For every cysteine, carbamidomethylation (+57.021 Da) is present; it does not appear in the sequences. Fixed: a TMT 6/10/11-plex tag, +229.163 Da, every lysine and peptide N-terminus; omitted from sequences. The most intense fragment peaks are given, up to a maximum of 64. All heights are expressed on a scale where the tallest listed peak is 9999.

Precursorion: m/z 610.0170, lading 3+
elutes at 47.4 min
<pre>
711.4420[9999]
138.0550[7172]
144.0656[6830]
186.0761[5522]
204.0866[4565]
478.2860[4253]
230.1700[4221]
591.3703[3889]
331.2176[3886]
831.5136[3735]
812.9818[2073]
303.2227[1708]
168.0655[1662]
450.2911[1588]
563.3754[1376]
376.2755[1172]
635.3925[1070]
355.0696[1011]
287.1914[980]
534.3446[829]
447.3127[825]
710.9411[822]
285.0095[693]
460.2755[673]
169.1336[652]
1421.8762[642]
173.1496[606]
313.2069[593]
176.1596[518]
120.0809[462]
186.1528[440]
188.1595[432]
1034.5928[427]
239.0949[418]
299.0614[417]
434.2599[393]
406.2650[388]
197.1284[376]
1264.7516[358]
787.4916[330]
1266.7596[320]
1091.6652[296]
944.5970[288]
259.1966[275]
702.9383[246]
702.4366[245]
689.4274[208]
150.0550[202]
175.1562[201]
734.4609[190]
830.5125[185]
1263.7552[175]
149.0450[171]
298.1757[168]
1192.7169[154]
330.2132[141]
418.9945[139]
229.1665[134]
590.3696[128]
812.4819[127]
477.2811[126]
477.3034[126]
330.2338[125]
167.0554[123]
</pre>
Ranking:
#1 TFIPVTSAK with O-linked sugar of composition HexNAc2 (+406.159 Da) (unlocalised) (90%)
Neutral mass: 1827.029 Da
Peak labels:
376.2755: y1
447.3127: y2
534.3446: y3
635.3925: y4
734.4609: y5
831.5136: y6
944.5970: y7
1091.6652: y8
331.2176: b1
478.2860: b2
591.3703: b3
787.4916: b5
460.2755: b2-H2O
303.2227: a1
450.2911: a2
563.3754: a3
138.0550: HexNAc fragment oxonium
144.0656: HexNAc fragment oxonium
168.0655: HexNAc-2H2O oxonium
186.0761: HexNAc-H2O oxonium
204.0866: HexNAc oxonium
711.4420: Y0²⁺
812.9818: Y1²⁺
1421.8762: Y0
169.1336: PV-CO internal
197.1284: PV internal
298.1757: PVT internal
120.0809: imm. F
230.1700: cleaved tag

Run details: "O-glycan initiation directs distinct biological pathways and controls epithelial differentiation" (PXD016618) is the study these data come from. The material is from Homo sapiens. Sample conditions: run type: fraction series; strain: HaCaT; material: keratinocyte cell line; extract: Jacalin lectin enriched desialylated O-glycopeptides; method: TMT10plex, Orbitrap Fusion, HCD/ETD; mixed conditions: wild type, GALNT1 knockout, GALNT2 knockout, GALNT3 knockout (three clones each); fraction: high pH fraction 7. Enzyme: trypsin.